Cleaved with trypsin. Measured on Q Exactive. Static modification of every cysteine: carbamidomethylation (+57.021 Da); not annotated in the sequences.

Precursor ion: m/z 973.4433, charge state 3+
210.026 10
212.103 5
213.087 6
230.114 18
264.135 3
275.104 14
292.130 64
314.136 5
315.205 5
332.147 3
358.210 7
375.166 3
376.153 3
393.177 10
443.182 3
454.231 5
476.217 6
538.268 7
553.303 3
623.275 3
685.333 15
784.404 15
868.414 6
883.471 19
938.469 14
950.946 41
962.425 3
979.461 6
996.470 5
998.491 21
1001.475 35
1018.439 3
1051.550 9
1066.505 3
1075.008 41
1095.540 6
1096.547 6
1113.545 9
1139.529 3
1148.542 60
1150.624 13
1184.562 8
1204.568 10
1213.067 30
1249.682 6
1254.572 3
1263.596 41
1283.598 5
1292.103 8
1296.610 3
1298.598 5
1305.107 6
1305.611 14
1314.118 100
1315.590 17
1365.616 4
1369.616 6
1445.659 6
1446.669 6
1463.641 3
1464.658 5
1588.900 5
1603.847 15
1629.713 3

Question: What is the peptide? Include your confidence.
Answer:
* YQTTEFFTPSRDFNADDVVFSFER | very strong

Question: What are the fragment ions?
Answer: {"1314.118": "y22++", "292.130": "b2", "1148.542": "y19++", "1263.596": "y21++", "1075.008": "y18++", "950.946": "y16++", "1001.475": "y17++", "1213.067": "y20++", "998.491": "y8", "883.471": "y7", "230.114": "int(QT)", "784.404": "y6", "685.333": "y5", "275.104": "b2-NH3", "1305.611": "y22-NH3++", "1204.568": "y20-NH3++", "393.177": "b3", "1184.562": "y10", "538.268": "y4", "1305.107": "y22-H2O++", "1369.616": "y23-NH3++", "476.217": "b4-H2O", "1446.669": "y12 iso1", "1445.659": "y12", "212.103": "int(QT-H2O)", "1298.598": "y11", "314.136": "int(TTE-H2O)", "1139.529": "y19-H2O++", "375.166": "b3-H2O", "623.275": "b5", "1254.572": "y21-H2O++", "332.147": "int(TTE)", "1018.439": "b8", "264.135": "a2", "1066.505": "y18-NH3++", "376.153": "b3-NH3"}

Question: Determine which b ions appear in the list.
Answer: b2, b3, b5 and b8.